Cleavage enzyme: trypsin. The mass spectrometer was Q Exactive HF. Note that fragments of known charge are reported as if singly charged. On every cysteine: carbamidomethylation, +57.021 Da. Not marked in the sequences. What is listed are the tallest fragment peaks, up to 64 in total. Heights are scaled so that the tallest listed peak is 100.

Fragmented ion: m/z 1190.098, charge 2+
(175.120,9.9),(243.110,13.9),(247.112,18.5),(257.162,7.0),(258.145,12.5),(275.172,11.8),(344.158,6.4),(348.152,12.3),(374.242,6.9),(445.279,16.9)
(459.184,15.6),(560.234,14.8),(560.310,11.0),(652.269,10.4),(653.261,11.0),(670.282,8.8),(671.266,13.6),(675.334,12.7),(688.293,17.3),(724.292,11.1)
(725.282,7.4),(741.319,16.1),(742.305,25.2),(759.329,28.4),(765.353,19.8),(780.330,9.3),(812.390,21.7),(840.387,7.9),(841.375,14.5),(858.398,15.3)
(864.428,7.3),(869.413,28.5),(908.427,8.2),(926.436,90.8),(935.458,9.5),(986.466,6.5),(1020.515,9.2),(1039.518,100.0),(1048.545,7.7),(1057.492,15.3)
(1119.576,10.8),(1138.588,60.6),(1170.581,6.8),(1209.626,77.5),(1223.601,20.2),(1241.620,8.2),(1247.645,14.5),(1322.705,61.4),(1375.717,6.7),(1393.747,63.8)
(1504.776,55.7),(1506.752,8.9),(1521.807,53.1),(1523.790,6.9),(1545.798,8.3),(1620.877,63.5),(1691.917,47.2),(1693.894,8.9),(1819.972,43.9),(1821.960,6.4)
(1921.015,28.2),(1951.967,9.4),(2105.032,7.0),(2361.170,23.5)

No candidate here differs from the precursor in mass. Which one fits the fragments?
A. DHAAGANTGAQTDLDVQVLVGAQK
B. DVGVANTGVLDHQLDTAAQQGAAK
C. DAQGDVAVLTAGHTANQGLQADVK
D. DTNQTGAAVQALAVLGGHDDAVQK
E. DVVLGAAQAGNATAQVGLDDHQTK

DTNQTGAAVQALAVLGGHDDAVQK (D). Ion types: b and y; matched: 2 for A, 0 for B, 1 for C, 28 for D and 1 for E.

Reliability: 99%
Annotated peaks:
275.172 → y2
374.242 → y3
445.279 → y4
560.310 → y5
675.334 → y6
812.390 → y7
869.413 → y8
926.436 → y9
1039.518 → y10
1138.588 → y11
1209.626 → y12
1322.705 → y13
1393.747 → y14
1521.807 → y15
1620.877 → y16
1691.917 → y17
1819.972 → y19
1921.015 → y20
459.184 → b4
560.234 → b5
688.293 → b7
759.329 → b8
858.398 → b9
986.466 → b10
1057.492 → b11
1170.581 → b12
1241.620 → b13
2105.032 → b22
257.162 → y2-H2O
258.145 → y2-NH3
908.427 → y9-H2O
1504.776 → y15-NH3
670.282 → b7-H2O
671.266 → b7-NH3
741.319 → b8-H2O
742.305 → b8-NH3
840.387 → b9-H2O
841.375 → b9-NH3
1223.601 → b13-H2O
243.110 → internal NQ
344.158 → internal TNQ